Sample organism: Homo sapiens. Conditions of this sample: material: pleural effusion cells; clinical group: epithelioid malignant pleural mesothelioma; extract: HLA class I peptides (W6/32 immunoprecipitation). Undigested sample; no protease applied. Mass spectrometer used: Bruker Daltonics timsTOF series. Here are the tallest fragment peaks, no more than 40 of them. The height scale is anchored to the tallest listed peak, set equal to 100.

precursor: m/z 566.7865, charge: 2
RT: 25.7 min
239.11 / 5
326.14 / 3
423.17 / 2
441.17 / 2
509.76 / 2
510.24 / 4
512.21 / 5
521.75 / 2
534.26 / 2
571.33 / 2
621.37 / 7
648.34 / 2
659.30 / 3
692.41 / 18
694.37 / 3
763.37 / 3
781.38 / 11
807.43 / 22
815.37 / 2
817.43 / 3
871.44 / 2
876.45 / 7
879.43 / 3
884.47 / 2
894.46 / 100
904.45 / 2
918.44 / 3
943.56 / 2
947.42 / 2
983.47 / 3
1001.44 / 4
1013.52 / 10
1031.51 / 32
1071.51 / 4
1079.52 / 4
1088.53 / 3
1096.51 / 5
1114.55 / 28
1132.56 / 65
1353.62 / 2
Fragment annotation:
621.37 y5
692.41 y6
807.43 y7
894.46 y8
1031.51 y9
239.11 b2
326.14 b3
441.17 b4
512.21 b5
815.37 b7
1001.44 b9
876.45 y8-H2O
1013.52 y9-H2O
423.17 b4-H2O
983.47 b9-H2O
1132.56 prec
Leading candidate: THSDAFRVSL [high]
Modified residues: none; Chemical formula: C49H77N15O16; Backbone bonds with an ion: 7 of 9; Organism: Homo sapiens; Measured neutral mass: 1131.558 Da; Residues the ladder does not order: F6-R7, V8-S9